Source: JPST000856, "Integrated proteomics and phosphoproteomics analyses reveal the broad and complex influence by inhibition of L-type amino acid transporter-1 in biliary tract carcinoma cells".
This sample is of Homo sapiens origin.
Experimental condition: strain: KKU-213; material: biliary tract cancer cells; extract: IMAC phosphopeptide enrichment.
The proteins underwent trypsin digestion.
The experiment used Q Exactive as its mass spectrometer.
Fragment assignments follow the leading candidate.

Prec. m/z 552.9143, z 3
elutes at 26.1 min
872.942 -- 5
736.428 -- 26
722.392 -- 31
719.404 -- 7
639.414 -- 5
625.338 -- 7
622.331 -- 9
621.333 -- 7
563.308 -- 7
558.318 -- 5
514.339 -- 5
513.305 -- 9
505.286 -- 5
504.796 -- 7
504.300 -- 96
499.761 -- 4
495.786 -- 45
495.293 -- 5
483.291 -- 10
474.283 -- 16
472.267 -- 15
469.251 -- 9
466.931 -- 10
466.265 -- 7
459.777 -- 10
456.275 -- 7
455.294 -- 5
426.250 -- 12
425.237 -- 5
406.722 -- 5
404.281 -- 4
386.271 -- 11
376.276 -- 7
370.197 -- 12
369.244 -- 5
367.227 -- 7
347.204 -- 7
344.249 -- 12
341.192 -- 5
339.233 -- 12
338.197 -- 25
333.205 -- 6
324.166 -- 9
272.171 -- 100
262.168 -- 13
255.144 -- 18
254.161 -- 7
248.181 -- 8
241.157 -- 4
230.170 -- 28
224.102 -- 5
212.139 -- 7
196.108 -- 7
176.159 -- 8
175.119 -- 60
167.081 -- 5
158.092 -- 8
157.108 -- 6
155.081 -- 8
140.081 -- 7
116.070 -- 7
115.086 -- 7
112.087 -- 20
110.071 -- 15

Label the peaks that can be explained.
y1 +R = 175.119, y2 +P = 272.171, b1 +(tmt)-H = 367.227, b2++ +R = 262.168, y1-H2O = 157.108, y1-NH3 = 158.092, y2-H2O = 254.161, y2-NH3 = 255.144, y3-H3PO4 = 341.192, y5-H3PO4 = 469.251, y7-H3PO4 = 625.338, y8-H3PO4 = 722.392, b4-H3PO4++ = 370.197, a1 = 339.233, imm. H = 110.071, imm. R-NH3 = 112.087, intact tag = 230.170

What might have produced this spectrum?
(tmt)-HRM(ox)S(ph)PGVAGS(ph)PR
How sure: very strong